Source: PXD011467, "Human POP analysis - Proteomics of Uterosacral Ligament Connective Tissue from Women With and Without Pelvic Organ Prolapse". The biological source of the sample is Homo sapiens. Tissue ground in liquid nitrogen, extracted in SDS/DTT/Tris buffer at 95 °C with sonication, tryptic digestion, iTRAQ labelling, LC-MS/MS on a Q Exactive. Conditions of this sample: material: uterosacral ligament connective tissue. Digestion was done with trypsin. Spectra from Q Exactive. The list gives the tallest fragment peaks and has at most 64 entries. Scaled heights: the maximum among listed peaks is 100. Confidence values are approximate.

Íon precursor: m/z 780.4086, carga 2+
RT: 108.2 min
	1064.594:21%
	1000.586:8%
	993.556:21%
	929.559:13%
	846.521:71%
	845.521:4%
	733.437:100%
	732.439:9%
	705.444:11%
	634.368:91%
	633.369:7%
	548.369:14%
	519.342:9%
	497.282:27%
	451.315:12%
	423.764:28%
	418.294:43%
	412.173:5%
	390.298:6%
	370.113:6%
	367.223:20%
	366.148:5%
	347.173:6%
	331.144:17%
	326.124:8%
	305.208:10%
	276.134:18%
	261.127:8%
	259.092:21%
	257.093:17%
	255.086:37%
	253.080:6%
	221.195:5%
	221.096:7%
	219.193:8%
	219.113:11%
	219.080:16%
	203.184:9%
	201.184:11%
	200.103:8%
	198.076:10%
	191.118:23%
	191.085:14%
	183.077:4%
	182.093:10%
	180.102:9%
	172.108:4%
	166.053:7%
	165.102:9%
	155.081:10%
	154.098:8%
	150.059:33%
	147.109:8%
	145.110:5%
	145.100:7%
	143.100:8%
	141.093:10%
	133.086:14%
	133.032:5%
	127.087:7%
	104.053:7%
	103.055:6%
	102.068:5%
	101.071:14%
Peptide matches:
* (+304.21)-ITDVIM(+15.99)AFQAM	0.99
Modifications: an iTRAQ 8-plex tag on the N-terminus and oxidation on M6
Chemical formula: C62[13C]7H114N15[15N]O20S2
Intensity explained: 58%
Backbone bonds with an ion: 9 of 10
Protein match: Myosin-11 (MYH11, P35749)
Location: 786-796
Observed mass: 1558.803 Da
Stretches of unproven order: F8-Q9
Identified fragments: 101.071 (imm Q), 104.053 (imm M), 150.059 (y1), 172.108 (internal-QA-CO), 191.085 (internal-M(+15.99)A-CO), 191.118 (internal-AF-CO), 200.103 (internal-QA), 219.080 (internal-M(+15.99)A), 219.113 (internal-AF), 221.096 (y2), 261.127 (internal-IM(+15.99)), 276.134 (internal-FQ), 331.144 (y3-H2O), 347.173 (internal-AFQ), 366.148 (internal-M(+15.99)AF), 390.298 (a1), 418.294 (b1), 519.342 (b2), 634.368 (b3), 705.444 (a4), 733.437 (b4), 846.521 (b5), 929.559 (b6-CH4SO), 993.556 (b6), 1064.594 (b7)